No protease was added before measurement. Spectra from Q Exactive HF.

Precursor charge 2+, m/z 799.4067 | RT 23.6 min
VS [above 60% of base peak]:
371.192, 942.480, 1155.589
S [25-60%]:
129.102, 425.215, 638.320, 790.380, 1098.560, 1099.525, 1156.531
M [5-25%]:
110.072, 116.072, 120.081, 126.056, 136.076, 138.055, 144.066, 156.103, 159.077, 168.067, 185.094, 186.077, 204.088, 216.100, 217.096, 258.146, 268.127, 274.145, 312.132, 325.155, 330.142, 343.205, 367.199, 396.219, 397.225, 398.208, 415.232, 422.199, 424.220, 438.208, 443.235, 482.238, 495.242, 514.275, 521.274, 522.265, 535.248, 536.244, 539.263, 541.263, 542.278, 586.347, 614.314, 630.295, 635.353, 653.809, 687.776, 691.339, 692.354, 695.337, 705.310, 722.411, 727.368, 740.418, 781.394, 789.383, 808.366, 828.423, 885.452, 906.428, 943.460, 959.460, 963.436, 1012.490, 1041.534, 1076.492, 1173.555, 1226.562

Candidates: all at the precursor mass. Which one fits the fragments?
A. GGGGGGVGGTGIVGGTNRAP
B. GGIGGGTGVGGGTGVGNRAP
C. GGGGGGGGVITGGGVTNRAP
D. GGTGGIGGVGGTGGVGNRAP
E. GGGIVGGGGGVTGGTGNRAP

D.

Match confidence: high, 99%
Fragment matches: 1155.589 y14, 942.480 y11, 638.320 b9-H2O, 425.215 b6-H2O, 1098.560 y13, 514.275 y5, 885.452 y10, 312.132 b5-H2O, 1041.534 y12, 541.263 y13-NH3(2+), 695.337 b10-H2O, 521.274 y12(2+), 828.423 y9, 330.142 b5, 539.263 b8-H2O, 116.072 y1, 482.238 b7-H2O, 443.235 y10(2+), 216.100 b3, 343.205 y3